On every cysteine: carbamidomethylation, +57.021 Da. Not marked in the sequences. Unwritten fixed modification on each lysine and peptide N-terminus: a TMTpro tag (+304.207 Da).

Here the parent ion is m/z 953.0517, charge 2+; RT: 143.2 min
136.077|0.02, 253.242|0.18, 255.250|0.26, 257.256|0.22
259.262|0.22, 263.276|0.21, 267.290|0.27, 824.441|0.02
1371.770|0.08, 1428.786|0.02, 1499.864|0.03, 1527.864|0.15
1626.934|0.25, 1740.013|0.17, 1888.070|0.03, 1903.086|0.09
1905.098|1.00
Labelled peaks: 136.077 immonium Y; 824.441 b4; 1371.770 b6; 1428.786 b7; 1499.864 a8; 1527.864 b8; 1626.934 b9; 1740.013 b10; 1905.098 precursor
Sequence: YQLDKDGVVLF
Confidence: very high
Modifications: only the fixed ones | Chemical formula: C77[13C]14H143N15[15N]4O24 | Calculated mass: 1904.0904 Da | Matched intensity: 54% | Bond coverage: 6 of 10 | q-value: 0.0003 | Measured neutral mass: 1904.089 Da | Peptide ends: one end was not made by the enzyme

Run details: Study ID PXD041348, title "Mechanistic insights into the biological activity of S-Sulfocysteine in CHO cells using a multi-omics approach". The specimen is from Cricetulus griseus. The sample: run type: fraction series; strain: CHO-K1 GS; material: cells; extract: tryptic peptides, high pH reversed-phase fraction; fraction: fraction 3. The peptides result from digestion with trypsin. Spectra were acquired on timsTOF Pro.